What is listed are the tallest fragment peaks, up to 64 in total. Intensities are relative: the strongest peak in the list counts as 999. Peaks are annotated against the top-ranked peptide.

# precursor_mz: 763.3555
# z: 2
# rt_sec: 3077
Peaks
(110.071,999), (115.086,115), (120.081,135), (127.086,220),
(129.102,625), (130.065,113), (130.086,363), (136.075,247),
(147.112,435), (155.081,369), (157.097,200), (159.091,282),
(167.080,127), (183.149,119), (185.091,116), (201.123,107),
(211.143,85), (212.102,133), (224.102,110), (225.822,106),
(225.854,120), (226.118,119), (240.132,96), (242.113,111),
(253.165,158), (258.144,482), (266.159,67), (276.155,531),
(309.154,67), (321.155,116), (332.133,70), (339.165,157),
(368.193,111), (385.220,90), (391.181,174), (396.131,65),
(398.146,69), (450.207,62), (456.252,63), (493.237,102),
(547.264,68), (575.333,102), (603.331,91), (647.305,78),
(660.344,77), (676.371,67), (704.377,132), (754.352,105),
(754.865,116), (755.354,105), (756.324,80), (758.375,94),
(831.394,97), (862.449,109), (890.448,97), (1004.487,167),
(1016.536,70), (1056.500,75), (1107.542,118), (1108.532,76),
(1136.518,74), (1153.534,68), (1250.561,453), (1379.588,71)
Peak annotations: y1 = 147.112 | y2 = 276.155 | y3 = 391.181 | b3 = 385.220 | b4 = 456.252 | b5 = 603.331 | b6 = 704.377 | b7 = 890.448 | b8 = 1004.487 | b10 = 1250.561 | b11 = 1379.588 | y1-H2O = 129.102 | y1-NH3 = 130.086 | y2-H2O = 258.144 | b2-NH3 = 253.165 | b3-NH3 = 368.193 | a6 = 676.371 | a7 = 862.449 | parent-H2O^2 = 754.352 | immonium F = 120.081 | immonium W = 159.091
Assignment: LRDAFTWNMN(deam)EK (confidence 99%)
Modified residues: deamidation on N10
Formula: C67H100N18O21S
Monoisotopic mass: 1524.7031 Da
Error: -4.4 ppm
Explained intensity: 45%
Bond coverage: 9 of 11
Protein match: SWI/SNF-related matrix-associated actin-dependent regulator of chromatin subfamily B member 1 (SMARCB1, Q12824)
Protein positions: 200-211
Taxon: Homo sapiens

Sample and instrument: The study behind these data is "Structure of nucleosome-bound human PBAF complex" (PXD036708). The sample was taken from Homo sapiens. Experimental condition: strain: Expi293F; material: purified recombinant PBAF complex bound to acetylated nucleosome; treatment: DSS cross-linking with ADP-BeF3. Enzyme: trypsin. Mass spectrometer Q Exactive, fragmentation HCD.